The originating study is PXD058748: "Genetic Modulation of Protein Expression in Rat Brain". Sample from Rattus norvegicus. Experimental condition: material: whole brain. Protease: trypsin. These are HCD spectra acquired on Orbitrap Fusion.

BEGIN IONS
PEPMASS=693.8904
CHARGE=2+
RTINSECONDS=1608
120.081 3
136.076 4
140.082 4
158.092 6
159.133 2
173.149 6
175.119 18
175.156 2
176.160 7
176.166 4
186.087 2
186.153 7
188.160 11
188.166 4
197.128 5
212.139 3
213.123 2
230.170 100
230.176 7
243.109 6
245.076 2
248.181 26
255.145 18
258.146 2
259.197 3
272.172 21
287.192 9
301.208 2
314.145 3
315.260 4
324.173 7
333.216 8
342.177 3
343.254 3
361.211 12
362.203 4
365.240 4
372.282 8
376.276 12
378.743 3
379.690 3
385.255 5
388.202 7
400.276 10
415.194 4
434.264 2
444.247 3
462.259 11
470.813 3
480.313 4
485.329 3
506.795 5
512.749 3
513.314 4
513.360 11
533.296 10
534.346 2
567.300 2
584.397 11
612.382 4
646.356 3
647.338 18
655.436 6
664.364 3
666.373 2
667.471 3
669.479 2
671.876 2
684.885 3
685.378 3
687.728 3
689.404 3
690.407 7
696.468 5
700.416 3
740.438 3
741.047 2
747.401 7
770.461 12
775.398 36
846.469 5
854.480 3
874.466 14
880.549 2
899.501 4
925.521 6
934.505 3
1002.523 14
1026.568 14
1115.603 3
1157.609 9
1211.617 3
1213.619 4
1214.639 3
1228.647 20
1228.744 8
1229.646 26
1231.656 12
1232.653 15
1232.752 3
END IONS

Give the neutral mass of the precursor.
By the relation M = (m/z − 1.00728) × 2, M is 1385.766 Da.

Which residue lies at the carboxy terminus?
That is arginine (R).

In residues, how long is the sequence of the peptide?
10 residues long.

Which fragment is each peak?
175.119 [y1]; 272.172 [y2]; 385.255 [y3]; 513.314 [y4]; 612.382 [y5]; 740.438 [y6]; 854.480 [y7]; 925.521 [y8]; 1026.568 [y9]; 361.211 [b1]; 462.259 [b2]; 533.296 [b3]; 647.338 [b4]; 775.398 [b5]; 874.466 [b6]; 1002.523 [b7]; 1115.603 [b8]; 158.092 [y1-NH3]; 255.145 [y2-NH3]; 444.247 [b2-H2O]; 333.216 [a1]; 434.264 [a2]; 747.401 [a5]; 846.469 [a6]; 684.885 [precursor-H2O²⁺]; 685.378 [precursor-NH3²⁺]; 314.145 [internal ANQ]; 342.177 [internal NQV]; 415.194 [internal TANQ]; 230.170 [intact tag]

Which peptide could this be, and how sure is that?
[TMT6plex]-MTANQVQIPR, probability 99%

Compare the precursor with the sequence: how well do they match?
The mass error is +0.7 ppm, as the calculated m/z is 693.8899.

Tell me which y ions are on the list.
y1, y2, y3, y4, y5, y6, y7, y8 and y9.

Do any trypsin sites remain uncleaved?
Missed sites: 0.

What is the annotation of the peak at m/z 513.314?
The ion observed at m/z 513.314 is y4. It represents the last 4 residues (QIPR), charge 1+.